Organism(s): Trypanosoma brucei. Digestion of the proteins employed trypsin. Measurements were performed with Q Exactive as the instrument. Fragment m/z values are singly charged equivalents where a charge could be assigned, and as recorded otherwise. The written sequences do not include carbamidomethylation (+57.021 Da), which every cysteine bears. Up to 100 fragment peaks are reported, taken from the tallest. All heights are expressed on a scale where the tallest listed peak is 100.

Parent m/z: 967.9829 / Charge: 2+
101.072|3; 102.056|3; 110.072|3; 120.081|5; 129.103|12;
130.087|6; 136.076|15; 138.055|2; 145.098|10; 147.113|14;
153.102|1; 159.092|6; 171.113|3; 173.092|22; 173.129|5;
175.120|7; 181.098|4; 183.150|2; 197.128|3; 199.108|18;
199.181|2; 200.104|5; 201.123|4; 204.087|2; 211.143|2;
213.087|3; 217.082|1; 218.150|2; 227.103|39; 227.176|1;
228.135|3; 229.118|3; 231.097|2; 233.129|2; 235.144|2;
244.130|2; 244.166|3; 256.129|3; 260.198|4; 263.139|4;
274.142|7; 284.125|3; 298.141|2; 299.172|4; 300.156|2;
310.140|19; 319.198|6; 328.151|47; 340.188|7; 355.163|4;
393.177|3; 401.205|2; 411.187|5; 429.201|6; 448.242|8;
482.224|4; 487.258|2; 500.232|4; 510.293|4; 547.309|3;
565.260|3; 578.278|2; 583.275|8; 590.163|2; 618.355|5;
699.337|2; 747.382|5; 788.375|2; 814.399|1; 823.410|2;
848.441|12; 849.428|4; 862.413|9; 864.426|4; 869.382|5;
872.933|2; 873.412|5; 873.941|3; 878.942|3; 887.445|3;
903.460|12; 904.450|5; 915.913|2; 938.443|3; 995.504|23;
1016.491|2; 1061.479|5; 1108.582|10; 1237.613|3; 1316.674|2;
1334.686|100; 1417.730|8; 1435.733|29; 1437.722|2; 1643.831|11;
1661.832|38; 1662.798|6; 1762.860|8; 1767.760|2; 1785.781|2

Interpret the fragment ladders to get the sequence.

Since the precursor at m/z 967.9829 has charge 2+, its neutral mass is 1933.951 Da.

y ions: C-terminus first, starting mass water plus a proton (19.018):
y1 147.113: +128.095 = K
y2 218.150: +71.037 = A
y3 319.198: +101.048 = T
y4 448.242: +129.044 = E
y5 547.309: +99.067 = V
y6 618.355: +71.046 = A
y7 747.382: +129.027 = E
y8 848.441: +101.059 = T
y9 995.504: +147.063 = F
y10 1108.582: +113.078 = L/I
y12 1334.686: +226.104 = a gap that fits E + P (order open)
y13 1435.733: +101.047 = T
y15 1661.832: +226.099 = a gap that fits E + P (order open)
y16 1762.860: +101.028 = T
From: last y ion; to: whole peptide (MH+); difference: 172.10 = a gap that fits A + T (order open)

b-ion series, N-terminus onward, starting at 1.007 (a proton):
b2 173.092: +172.085 = a gap that fits A + T (order open)
b3 274.142: +101.050 = T
b5 500.232: +226.090 = a gap that fits E + P (order open)

Combined: (172.085 Da)T(226.090 Da)T(226.104 Da)LFTEAVETAK. These steps give only the mass of each gap. I and L are not distinguished.

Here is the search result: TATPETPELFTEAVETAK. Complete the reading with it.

172.085: TA, 172.085 by calculation
226.090: PE, 226.095 by calculation
226.104: PE, 226.095 by calculation
The peptide's calculated mass is 1933.952 Da.

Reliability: 99%
Peak assignments: 147.113: y1 +K | 218.150: y2 +A | 319.198: y3 +T | 448.242: y4 +E | 547.309: y5 +V | 618.355: y6 +A | 747.382: y7 +E | 848.441: y8 +T | 995.504: y9 +F | 1108.582: y10 +L | 1334.686: y12 +PE | 1435.733: y13 +T | 1661.832: y15 +PE | 1762.860: y16 +T | 173.092: b2 +TA | 274.142: b3 +T | 500.232: b5 +PE | 129.103: y1-H2O | 130.087: y1-NH3 | 201.123: y2-NH3 | 1316.674: y12-H2O | 1417.730: y13-H2O | 1643.831: y15-H2O | 872.933: y16-H2O++ | 256.129: b3-H2O | 482.224: b5-H2O | 583.275: b6-H2O | 145.098: a2 | 171.113: internal AV | 181.098: internal TP-H2O | 199.108: internal TP | 213.087: internal ET-H2O | 227.103: internal PE | 229.118: internal VE | 231.097: internal ET | 300.156: internal EAV | 310.140: internal TPE-H2O | 328.151: internal TPE | 340.188: internal PEL | 401.205: internal TEAV | 429.201: internal TPET | 487.258: internal PELF | 102.056: imm. E | 120.081: imm. F